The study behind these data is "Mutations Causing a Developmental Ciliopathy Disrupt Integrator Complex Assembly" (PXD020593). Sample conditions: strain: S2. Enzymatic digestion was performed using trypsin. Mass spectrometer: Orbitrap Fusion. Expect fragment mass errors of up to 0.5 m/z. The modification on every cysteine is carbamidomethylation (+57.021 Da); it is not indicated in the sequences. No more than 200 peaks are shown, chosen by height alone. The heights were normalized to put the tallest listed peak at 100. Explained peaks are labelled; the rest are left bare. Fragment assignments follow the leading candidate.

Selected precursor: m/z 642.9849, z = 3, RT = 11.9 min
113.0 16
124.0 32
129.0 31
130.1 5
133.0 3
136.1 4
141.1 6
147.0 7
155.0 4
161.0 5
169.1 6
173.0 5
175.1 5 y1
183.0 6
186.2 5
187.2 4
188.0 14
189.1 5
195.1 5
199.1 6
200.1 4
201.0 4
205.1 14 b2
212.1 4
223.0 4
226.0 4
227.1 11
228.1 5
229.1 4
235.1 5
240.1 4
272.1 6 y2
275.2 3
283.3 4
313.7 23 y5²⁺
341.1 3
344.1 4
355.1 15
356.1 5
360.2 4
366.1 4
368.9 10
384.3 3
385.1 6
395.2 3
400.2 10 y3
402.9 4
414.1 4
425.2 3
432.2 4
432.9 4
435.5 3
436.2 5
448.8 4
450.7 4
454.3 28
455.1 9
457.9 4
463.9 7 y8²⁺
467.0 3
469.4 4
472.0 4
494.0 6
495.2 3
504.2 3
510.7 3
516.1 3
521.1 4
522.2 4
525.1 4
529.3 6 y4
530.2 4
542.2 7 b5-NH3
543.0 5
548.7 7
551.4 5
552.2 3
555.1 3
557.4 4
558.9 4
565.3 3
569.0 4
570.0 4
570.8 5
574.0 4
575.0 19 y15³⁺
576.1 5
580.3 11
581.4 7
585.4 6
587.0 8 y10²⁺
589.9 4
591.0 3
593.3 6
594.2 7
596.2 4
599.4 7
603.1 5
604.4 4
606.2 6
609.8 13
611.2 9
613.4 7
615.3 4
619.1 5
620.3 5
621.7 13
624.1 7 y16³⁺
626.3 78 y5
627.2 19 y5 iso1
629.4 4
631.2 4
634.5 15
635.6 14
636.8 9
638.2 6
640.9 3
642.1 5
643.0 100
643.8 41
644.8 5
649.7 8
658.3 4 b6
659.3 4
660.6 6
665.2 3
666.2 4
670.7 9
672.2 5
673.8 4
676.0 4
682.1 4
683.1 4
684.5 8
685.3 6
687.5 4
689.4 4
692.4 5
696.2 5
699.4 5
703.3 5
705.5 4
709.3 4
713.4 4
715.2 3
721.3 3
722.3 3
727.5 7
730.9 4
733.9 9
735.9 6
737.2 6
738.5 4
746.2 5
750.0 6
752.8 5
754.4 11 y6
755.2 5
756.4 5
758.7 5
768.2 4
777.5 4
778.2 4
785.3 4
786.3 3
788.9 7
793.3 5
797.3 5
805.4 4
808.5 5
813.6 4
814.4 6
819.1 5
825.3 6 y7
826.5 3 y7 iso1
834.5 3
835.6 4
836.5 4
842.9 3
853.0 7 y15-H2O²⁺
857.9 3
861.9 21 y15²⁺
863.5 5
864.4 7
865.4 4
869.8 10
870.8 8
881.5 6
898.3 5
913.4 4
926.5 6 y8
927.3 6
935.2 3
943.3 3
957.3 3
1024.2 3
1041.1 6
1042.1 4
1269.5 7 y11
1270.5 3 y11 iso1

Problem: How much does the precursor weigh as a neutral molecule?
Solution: Taking the proton mass 1.00728 off the m/z and then multiplying by 3 gives 1925.933 Da.

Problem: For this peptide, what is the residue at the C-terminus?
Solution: Residue: arginine (R).

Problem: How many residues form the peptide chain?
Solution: Residues: 17.

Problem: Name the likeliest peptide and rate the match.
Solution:
1. GM[Oxidation]PEKVPMDTAQPEKPR | near certain

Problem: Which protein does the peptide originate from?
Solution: Negative elongation factor E (Nelf-E, P92204, Drosophila melanogaster), residues 147 to 163.

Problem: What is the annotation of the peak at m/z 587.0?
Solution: Peak at m/z 587.0, assigned y10²⁺: the last 10 residues (MDTAQPEKPR), charge 2+.

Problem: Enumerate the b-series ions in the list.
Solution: b2 and b6.